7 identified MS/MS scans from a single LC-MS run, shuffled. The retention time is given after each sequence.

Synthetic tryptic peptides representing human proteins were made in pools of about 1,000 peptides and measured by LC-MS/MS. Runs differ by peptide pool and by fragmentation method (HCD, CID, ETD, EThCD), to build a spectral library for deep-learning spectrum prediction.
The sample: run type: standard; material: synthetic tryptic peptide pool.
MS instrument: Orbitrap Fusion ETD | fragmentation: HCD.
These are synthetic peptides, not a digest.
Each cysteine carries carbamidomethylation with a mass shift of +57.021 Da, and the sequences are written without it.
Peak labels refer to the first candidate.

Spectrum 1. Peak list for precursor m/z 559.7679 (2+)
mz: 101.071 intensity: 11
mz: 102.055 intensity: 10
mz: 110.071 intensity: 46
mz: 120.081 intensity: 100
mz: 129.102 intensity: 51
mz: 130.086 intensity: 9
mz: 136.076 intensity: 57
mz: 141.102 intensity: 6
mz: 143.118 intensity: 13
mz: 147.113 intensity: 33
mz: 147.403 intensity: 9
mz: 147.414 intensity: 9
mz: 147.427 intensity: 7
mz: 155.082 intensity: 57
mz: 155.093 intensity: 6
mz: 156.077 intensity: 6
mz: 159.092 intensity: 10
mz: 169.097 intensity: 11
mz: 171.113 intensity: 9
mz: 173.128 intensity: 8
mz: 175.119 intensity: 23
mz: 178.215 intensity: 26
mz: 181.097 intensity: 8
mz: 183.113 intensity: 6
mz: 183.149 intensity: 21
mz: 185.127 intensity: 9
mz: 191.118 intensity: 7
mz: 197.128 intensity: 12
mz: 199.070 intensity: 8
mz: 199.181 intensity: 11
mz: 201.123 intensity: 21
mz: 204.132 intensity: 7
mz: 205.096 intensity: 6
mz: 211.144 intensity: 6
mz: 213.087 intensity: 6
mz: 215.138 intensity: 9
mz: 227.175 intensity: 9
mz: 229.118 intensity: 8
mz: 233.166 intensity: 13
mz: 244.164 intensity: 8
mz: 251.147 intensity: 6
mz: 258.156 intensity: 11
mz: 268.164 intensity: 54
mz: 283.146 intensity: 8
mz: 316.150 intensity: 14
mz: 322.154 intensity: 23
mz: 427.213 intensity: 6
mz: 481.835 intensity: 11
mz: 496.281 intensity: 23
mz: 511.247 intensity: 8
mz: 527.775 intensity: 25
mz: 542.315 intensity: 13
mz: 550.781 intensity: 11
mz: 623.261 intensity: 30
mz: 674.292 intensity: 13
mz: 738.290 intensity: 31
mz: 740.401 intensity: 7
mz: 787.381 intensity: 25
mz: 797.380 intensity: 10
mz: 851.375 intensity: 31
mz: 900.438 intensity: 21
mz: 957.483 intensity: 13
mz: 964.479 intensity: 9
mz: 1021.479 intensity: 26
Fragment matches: 175.12 is y1, 322.15 is y2, 623.26 is y4, 738.29 is y5, 851.38 is y6, 1021.48 is y8, 511.25 is y8^2, 155.08 is b2, 268.16 is b3, 496.28 is b5, 797.38 is b7, 258.16 is y2-CH4SO, 674.29 is y5-CH4SO, 787.38 is y6-CH4SO, 957.48 is y8-CH4SO, 527.78 is p-CH4SO^2, 159.09 is W immonium
Candidate: PGLLDWDM[Oxidation]R
Chance of being right: 99%
RT (min): 40.9

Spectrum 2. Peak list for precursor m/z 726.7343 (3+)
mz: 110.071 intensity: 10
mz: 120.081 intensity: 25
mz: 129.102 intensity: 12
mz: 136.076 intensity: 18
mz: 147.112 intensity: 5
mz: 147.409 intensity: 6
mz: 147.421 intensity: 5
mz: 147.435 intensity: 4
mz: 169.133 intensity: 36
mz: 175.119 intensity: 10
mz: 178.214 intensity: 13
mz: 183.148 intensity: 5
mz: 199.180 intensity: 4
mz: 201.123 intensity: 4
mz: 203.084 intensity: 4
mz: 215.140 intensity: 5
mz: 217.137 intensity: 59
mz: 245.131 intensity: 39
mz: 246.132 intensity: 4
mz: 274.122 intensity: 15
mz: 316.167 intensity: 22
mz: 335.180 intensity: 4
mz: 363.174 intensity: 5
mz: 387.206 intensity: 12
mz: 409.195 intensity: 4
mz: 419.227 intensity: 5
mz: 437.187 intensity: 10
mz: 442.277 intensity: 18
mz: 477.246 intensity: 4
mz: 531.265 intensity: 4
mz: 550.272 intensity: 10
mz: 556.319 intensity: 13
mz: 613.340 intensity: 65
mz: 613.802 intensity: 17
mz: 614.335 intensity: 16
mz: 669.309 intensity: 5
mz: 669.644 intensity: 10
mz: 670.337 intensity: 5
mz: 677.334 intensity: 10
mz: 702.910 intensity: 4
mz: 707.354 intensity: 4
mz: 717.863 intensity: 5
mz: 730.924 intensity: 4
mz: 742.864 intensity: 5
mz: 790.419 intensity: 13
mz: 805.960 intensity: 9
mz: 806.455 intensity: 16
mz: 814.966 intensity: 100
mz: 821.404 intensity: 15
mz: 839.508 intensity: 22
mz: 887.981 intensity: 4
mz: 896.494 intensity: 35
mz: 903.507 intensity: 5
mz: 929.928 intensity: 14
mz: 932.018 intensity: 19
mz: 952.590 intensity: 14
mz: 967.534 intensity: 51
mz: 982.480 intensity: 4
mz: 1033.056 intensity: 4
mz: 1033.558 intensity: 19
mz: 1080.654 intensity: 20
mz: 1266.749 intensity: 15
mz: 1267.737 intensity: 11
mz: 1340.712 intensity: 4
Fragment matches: 175.12 is y1, 442.28 is y4, 556.32 is y5, 613.34 is y6, 839.51 is y8, 952.59 is y9, 1080.65 is y10, 1266.75 is y12, 730.92 is y14^2, 814.97 is y16^2, 896.49 is y17^2, 932.02 is y18^2, 967.53 is y19^2, 1033.06 is y20^2, 245.13 is b2, 316.17 is b3, 387.21 is b4, 550.27 is b5, 613.80 is b12^2, 670.34 is b13^2, 805.96 is y16-H2O^2, 806.46 is y16-NH3^2, 887.98 is y17-NH3^2, 217.14 is a2, 203.08 is internal-MA, 274.12 is internal-MAA, 363.17 is internal-PAGH, 437.19 is internal-MAAY, 110.07 is H immonium, 136.08 is Y immonium, 246.13 is b2 isotope, 614.34 is y6 isotope, 1267.74 is y12 isotope
Candidate: IMAAYPAGHSVQLILGNPGLR
Chance of being right: 99%
RT (min): 43.1

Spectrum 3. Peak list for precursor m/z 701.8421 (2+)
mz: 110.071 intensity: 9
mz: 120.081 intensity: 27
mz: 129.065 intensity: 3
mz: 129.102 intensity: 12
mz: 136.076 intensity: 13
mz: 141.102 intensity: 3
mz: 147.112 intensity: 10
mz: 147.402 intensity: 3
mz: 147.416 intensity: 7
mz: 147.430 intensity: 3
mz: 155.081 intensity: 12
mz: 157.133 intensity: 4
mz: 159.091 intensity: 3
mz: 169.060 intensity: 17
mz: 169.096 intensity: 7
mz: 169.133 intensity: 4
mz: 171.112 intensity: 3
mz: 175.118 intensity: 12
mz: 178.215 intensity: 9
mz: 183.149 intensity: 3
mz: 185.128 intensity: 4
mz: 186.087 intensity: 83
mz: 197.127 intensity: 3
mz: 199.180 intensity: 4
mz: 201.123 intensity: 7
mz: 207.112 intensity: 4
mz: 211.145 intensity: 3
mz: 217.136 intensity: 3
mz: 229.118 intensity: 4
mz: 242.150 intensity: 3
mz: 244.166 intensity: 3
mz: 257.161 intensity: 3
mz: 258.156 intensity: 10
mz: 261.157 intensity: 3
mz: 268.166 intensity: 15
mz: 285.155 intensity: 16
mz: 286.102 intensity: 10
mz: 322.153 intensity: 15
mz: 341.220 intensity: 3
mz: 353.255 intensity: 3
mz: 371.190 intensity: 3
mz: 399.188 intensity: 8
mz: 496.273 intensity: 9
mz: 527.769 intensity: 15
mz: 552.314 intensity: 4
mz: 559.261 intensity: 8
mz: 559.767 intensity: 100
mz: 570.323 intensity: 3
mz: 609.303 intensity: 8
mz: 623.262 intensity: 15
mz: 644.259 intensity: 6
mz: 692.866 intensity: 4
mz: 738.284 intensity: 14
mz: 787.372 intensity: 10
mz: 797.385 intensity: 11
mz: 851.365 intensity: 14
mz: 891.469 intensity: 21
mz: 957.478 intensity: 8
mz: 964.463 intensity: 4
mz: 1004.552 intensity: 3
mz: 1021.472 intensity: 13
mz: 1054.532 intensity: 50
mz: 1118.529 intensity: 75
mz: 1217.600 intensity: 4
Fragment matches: 175.12 is y1, 322.15 is y2, 623.26 is y4, 738.28 is y5, 851.37 is y6, 964.46 is y7, 1021.47 is y8, 1118.53 is y9, 559.77 is y9^2, 1217.60 is y10, 609.30 is y10^2, 186.09 is b2, 285.16 is b3, 552.31 is b6, 258.16 is y2-CH4SO, 559.26 is y4-CH4SO, 787.37 is y6-CH4SO, 957.48 is y8-CH4SO, 1054.53 is y9-CH4SO, 527.77 is y9-CH4SO^2, 169.06 is b2-NH3, 257.16 is a3, 155.08 is internal-PG, 169.13 is internal-VP-CO, 171.11 is internal-GL, 197.13 is internal-VP, 201.12 is internal-LD-CO, 229.12 is internal-LD, 268.17 is internal-PGL, 496.27 is internal-PGLLD, 159.09 is W immonium
Candidate: GQVPGLLDWDM[Oxidation]R
Chance of being right: 99%
RT (min): 43.0

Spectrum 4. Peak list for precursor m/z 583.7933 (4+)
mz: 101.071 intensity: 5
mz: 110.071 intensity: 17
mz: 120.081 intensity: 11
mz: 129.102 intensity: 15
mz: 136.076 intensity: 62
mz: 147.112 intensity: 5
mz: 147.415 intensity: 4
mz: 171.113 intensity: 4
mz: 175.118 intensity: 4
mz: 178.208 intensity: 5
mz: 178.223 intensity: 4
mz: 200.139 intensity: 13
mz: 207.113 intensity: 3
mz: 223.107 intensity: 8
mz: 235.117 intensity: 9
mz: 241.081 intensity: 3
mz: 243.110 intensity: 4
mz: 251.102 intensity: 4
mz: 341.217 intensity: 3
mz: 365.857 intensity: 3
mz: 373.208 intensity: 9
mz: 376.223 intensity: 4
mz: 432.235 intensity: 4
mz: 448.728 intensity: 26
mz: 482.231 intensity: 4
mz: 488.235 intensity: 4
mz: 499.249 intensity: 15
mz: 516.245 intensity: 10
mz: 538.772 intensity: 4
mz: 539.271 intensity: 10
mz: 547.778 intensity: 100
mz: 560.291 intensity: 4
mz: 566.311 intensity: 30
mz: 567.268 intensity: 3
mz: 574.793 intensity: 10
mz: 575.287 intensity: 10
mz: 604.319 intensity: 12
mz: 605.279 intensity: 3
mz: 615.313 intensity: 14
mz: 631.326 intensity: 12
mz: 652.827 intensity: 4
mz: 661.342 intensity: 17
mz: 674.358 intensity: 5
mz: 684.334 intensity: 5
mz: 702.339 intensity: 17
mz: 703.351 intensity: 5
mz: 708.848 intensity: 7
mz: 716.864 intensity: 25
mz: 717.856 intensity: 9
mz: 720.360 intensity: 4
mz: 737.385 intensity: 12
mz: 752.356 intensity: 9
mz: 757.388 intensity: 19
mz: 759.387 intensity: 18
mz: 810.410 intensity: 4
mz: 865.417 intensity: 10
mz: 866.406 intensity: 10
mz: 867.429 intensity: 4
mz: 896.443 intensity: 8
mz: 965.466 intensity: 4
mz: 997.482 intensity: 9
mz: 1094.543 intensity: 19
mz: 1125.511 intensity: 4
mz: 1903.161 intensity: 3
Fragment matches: 175.12 is y1, 432.24 is y3, 560.29 is y4, 631.33 is y5, 759.39 is y6, 896.44 is y7, 448.73 is y7^2, 997.48 is y8, 499.25 is y8^2, 1094.54 is y9, 547.78 is y9^2, 604.32 is y10^2, 661.34 is y11^2, 567.27 is y14^3, 720.36 is b6, 1125.51 is b9, 538.77 is y9-H2O^2, 539.27 is y9-NH3^2, 652.83 is y11-NH3^2, 716.86 is y12-NH3^2, 241.08 is b2-H2O, 516.25 is b4-H2O, 615.31 is b5-H2O, 702.34 is b6-H2O, 865.42 is b7-H2O, 866.41 is b7-NH3, 223.11 is internal-SY-CO, 243.11 is internal-QN, 251.10 is internal-SY, 101.07 is Q immonium, 110.07 is H immonium, 120.08 is F immonium, 136.08 is Y immonium, 703.35 is b6-H2O isotope
Candidate: EEKFVSYQNIPTHQAQAWR
Chance of being right: 99%
RT (min): 30.0

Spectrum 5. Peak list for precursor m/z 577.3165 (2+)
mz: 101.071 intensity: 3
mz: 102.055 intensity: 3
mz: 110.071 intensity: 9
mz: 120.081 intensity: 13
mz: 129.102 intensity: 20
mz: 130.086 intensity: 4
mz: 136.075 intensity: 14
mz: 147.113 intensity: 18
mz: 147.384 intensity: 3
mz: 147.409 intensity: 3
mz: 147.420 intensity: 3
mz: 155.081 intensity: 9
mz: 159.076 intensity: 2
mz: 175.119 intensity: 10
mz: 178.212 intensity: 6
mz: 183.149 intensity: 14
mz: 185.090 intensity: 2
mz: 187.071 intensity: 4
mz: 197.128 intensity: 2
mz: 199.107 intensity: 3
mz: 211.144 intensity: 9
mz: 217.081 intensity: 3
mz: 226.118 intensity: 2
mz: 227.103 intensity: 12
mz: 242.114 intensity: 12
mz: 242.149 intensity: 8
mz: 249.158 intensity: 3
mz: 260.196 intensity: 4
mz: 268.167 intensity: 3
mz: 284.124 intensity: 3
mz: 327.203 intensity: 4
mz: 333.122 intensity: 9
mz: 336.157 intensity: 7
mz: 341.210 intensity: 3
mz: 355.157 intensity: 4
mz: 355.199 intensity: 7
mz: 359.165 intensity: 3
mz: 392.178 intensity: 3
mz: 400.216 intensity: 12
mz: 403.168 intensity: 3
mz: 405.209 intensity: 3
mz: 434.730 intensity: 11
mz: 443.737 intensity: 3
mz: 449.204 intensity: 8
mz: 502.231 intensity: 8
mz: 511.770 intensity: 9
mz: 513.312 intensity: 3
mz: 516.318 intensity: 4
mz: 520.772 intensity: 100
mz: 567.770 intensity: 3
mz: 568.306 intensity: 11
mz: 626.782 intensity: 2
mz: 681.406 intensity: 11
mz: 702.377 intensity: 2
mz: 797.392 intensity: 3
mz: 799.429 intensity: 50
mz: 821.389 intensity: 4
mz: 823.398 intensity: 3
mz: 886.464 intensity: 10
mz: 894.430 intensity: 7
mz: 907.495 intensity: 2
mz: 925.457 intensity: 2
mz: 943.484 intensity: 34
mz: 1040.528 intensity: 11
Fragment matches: 147.11 is y1, 260.20 is y2, 516.32 is y5, 702.38 is y7, 799.43 is y8, 400.22 is y8^2, 886.46 is y9, 443.74 is y9^2, 943.48 is y10, 1040.53 is y11, 520.77 is y11^2, 211.14 is b2, 268.17 is b3, 355.20 is b4, 823.40 is b9, 894.43 is b10, 129.10 is y1-H2O, 130.09 is y1-NH3, 434.73 is y9-H2O^2, 925.46 is y10-H2O, 511.77 is y11-H2O^2, 183.15 is a2, 327.20 is a4, 568.31 is p-H2O^2, 155.08 is internal-PG, 159.08 is internal-AD-CO, 185.09 is internal-SP, 187.07 is internal-AD, 242.11 is internal-PGS, 284.12 is internal-PAD
Candidate: LPGSPADNAALK
Chance of being right: 99%
RT (min): 24.1

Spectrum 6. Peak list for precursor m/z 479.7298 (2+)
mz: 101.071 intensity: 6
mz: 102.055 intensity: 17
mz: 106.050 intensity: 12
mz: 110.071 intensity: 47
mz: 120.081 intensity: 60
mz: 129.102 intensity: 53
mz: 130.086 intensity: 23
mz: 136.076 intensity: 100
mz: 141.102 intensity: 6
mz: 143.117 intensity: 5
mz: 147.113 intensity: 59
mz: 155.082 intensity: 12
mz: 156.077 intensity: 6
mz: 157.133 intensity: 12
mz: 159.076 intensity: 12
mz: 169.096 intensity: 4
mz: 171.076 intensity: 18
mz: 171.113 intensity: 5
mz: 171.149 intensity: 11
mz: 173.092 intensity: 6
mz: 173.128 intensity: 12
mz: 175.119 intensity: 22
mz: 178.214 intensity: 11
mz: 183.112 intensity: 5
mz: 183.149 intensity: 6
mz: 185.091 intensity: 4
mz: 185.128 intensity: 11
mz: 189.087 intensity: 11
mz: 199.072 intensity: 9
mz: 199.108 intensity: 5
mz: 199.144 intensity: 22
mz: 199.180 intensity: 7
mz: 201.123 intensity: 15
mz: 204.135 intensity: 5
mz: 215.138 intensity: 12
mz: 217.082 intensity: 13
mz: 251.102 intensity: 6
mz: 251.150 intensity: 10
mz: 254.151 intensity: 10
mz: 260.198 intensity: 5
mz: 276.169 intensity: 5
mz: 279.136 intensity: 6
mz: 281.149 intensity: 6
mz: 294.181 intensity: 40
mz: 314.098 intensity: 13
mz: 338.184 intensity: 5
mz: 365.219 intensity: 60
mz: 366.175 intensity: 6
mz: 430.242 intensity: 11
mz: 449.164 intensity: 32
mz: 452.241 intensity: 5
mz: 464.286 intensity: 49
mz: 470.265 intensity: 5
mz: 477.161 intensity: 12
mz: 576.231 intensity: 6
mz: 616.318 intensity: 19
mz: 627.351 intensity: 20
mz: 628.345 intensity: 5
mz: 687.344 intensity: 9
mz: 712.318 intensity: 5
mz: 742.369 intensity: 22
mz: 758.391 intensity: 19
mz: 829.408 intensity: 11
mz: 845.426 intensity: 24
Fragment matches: 147.11 is y1, 294.18 is y2, 365.22 is y3, 464.29 is y4, 627.35 is y5, 742.37 is y6, 829.41 is y7, 217.08 is b2, 129.10 is y1-H2O, 130.09 is y1-NH3, 276.17 is y2-H2O, 199.07 is b2-H2O, 314.10 is b3-H2O, 477.16 is b4-H2O, 576.23 is b5-H2O, 102.06 is a1, 189.09 is a2, 143.12 is internal-VA-CO, 171.11 is internal-VA, 120.08 is F immonium, 136.08 is Y immonium, 628.35 is y5 isotope
Candidate: ESDYVAFK
Chance of being right: 99%
RT (min): 27.3

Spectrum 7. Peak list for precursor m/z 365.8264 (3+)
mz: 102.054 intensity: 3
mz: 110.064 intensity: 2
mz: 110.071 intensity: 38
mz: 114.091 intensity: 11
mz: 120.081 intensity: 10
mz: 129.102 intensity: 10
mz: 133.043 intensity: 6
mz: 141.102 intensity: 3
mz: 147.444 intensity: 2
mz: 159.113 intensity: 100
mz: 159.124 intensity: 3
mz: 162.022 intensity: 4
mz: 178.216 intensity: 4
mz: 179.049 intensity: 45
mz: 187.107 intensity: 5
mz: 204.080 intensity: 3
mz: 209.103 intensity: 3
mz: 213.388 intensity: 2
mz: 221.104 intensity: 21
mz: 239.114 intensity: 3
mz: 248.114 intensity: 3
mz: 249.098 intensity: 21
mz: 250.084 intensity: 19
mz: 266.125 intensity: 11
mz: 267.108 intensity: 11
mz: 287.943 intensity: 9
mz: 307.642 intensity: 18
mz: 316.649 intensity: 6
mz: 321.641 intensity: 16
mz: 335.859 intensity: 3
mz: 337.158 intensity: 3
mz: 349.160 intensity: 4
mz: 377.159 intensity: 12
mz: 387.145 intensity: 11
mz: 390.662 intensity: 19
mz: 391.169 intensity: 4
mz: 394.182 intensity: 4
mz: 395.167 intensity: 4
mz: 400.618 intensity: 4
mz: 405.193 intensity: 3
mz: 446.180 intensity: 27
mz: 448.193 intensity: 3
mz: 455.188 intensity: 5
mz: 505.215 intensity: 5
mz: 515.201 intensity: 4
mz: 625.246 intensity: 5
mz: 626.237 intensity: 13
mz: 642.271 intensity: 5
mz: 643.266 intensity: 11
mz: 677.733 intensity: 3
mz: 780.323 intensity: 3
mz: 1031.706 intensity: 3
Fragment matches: 179.05 is y1, 250.08 is y2, 387.15 is y3, 515.20 is y4, 643.27 is y5, 780.32 is y6, 390.66 is y6^2, 455.19 is y7^2, 187.11 is b2, 626.24 is y5-NH3, 446.18 is y7-H2O^2, 159.11 is a2, 209.10 is internal-HA, 239.11 is internal-EH-CO, 249.10 is internal-EH-H2O, 266.13 is internal-HQ, 267.11 is internal-EH, 337.16 is internal-QHA, 377.16 is internal-EHQ-H2O, 394.18 is internal-HQQ, 395.17 is internal-EHQ, 102.05 is E immonium, 110.07 is H immonium, 133.04 is C(cam) immonium, 391.17 is y6^2 isotope
Candidate: SVEHQQHAC
Chance of being right: 99%
RT (min): 10.2